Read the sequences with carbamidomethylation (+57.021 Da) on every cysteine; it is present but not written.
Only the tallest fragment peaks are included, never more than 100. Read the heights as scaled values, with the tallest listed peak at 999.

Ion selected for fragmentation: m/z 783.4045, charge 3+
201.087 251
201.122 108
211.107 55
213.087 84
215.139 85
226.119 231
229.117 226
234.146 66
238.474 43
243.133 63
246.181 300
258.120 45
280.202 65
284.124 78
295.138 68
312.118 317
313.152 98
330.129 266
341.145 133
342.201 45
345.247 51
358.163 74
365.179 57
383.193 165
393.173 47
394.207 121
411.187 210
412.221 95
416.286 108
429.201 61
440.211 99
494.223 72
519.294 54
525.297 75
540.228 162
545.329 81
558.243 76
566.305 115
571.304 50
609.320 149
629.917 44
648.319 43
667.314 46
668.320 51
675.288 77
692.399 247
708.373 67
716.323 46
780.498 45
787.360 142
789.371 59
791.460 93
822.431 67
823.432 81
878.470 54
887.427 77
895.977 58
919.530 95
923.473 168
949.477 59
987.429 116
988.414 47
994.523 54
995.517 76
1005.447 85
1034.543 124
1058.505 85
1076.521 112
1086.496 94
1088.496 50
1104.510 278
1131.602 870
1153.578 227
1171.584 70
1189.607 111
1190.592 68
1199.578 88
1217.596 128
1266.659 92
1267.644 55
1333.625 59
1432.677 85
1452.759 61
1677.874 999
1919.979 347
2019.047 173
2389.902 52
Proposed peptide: none found

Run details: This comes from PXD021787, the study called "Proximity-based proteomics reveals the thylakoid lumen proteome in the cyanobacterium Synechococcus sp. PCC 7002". The study covers Synechococcus sp. and Picosynechococcus sp. PCC 7002. Experimental condition: strain: PCC 7002; material: cells; medium: A+ medium, 37 °C, continuous light; treatment: biotin-phenol 2.5 mM 30 min then H2O2 10 mM 1 min (APEX2 labelling); extract: streptavidin enrichment of biotinylated proteins, on-bead trypsin digest. The enzyme used for digestion was trypsin. Run on Q Exactive HF-X. Note that fragments of known charge are reported as if singly charged.